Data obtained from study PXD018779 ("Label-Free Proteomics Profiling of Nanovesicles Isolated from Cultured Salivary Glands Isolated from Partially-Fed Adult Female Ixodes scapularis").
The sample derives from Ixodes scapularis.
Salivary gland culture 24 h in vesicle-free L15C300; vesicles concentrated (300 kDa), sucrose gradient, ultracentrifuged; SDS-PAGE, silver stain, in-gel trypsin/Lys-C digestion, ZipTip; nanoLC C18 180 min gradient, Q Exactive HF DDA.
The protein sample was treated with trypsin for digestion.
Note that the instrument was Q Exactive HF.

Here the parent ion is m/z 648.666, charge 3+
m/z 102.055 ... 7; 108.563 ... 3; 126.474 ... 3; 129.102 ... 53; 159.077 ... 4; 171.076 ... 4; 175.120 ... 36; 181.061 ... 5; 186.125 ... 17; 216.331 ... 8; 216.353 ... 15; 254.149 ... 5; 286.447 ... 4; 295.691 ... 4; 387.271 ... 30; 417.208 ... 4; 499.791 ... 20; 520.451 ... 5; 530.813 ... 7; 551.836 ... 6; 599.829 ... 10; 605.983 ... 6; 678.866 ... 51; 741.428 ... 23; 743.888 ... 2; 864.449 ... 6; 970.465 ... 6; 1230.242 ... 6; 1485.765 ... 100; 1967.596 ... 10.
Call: ESGGKESAAETRPAADVIR
Certainty: probable, 90%
Modifications: none; Chemical formula: C79H134N26O31; Theoretical neutral mass: 1942.9708 Da; Explained intensity: 66%; Cleavages seen: 8 of 18; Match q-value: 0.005; Protein's organism: Ixodes scapularis; Observed mass: 1942.976 Da; Order not shown by the fragments: E1-S2, G3-K5, S7-A8, A9-E10, T11-R12, P13-D16, V17-I18
Peak annotations:
1485.765 y14
678.866 y13^2
175.120 y1
387.271 y3
741.428 y7
499.791 y9^2
186.125 int GK
599.829 y11^2
102.055 a1
864.449 y17^2
159.077 int SA